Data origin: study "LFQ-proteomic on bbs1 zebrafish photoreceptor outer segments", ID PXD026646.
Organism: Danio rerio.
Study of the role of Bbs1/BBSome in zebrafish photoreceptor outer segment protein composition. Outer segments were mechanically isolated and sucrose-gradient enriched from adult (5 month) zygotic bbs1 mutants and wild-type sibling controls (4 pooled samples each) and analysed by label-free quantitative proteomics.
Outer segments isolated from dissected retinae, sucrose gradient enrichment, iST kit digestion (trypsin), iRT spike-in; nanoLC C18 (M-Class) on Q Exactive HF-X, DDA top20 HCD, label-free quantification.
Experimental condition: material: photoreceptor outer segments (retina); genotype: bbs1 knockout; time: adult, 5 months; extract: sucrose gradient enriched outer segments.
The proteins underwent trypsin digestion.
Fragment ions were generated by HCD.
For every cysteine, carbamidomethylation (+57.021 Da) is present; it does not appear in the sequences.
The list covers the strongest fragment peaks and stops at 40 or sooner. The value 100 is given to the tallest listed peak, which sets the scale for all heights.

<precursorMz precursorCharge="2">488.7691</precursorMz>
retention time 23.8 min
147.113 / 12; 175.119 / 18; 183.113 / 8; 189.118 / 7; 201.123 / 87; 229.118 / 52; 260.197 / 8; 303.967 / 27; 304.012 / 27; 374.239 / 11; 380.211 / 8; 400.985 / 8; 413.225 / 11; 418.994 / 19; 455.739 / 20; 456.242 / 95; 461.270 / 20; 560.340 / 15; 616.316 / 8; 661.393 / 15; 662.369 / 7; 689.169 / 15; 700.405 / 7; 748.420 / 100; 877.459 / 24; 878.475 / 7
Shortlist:
1. VESTVSNIK, probability 99%
Chemical formula: C41H73N11O16
Precursor mass error: -0.0 ppm
Matched intensity: 54%
Bond coverage: 8 of 8
Observed mass: 975.524 Da
Residues whose order the peaks leave open: none
Assigned peaks:
- y1 +K, 147.11
- y2 +I, 260.20
- y3 +N, 374.24
- y4 +S, 461.27
- y5 +V, 560.34
- y6 +T, 661.39
- y7 +S, 748.42
- y8 +E, 877.46
- b2 +VE, 229.12
- a2, 201.12